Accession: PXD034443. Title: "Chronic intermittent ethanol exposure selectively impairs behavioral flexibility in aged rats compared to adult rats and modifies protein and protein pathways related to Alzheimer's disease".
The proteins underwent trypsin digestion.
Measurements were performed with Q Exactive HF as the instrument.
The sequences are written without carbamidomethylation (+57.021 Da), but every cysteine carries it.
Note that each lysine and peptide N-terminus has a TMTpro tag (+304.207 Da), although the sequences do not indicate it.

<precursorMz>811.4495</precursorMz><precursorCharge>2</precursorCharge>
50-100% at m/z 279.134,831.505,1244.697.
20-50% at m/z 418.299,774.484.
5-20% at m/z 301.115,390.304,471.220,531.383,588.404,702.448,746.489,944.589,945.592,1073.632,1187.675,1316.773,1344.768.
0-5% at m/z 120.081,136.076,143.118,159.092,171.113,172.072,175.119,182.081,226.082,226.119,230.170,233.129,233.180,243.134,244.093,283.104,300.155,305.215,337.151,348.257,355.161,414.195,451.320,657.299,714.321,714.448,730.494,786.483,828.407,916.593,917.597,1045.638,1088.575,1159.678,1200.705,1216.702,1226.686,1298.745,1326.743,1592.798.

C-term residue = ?
The residue is tyrosine (Y).

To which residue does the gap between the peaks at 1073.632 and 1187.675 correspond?
Measured gap 114.043 versus residue mass 114.043: a match to asparagine (N).

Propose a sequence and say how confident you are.
ILGWGIENGVPY (very strong, 99%)

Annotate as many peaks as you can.
136.08 imm Y | 143.12 int. LG-CO | 159.09 imm W | 171.11 int. LG | 172.07 int. NG | 182.08 y1 | 226.08 int. EN-H2O | 243.13 int. IE | 244.09 int. EN | 279.13 y2 | 283.10 int. ENG-H2O | 300.16 int. GIE | 301.12 int. ENG | 305.22 intact tag | 390.30 a1 | 414.20 int. GIEN | 418.30 b1 | 531.38 b2 | 588.40 b3 | 746.49 a4 | 774.48 b4 | 831.51 b5 | 916.59 a6 | 917.60 a6 M+1 | 944.59 b6 | 1045.64 a7 | 1073.63 b7 | 1159.68 a8 | 1187.68 b8 | 1216.70 a9 | 1226.69 b9-H2O | 1244.70 b9 | 1326.74 b10-NH3

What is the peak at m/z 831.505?
m/z 831.505 = b5; the first 5 residues (ILGWG), charge 1+.

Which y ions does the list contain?
y1 and y2.

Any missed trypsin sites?
None present.

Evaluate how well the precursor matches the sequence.
Against the calculated m/z of 811.4491, the error is +0.5 ppm.